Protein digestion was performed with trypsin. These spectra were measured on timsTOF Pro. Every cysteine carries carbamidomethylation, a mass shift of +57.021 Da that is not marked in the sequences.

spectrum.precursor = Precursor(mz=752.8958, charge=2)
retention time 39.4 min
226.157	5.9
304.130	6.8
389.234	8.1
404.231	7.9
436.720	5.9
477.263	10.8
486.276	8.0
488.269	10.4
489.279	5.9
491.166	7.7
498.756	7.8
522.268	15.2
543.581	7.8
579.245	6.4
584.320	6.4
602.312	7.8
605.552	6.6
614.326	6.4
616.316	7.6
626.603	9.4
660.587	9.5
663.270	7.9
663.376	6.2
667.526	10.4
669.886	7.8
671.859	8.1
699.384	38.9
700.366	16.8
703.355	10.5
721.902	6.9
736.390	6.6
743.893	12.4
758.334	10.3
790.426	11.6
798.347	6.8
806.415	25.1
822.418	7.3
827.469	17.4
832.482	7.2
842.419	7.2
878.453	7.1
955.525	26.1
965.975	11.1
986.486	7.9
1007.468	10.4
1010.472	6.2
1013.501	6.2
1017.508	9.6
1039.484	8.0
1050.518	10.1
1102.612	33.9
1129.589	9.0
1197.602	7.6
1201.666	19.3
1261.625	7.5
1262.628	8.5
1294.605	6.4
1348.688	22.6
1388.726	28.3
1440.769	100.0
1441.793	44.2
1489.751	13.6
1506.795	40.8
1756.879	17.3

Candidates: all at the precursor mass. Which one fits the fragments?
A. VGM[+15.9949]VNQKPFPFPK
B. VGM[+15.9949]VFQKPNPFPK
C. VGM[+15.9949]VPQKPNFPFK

B, that is, VGM[+15.9949]VFQKPNPFPK.

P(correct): 0.99
Peaks accounted for: 699.384: y6 | 827.469: y7 | 955.525: y8 | 1201.666: y10 | 1348.688: y11 | 703.355: y12^2 | 304.130: b3 | 806.415: b7 | 1017.508: b9 | 1261.625: b11 | 614.326: b6-64 | 743.893: precursor-18^2 | 1262.628: b11 isotope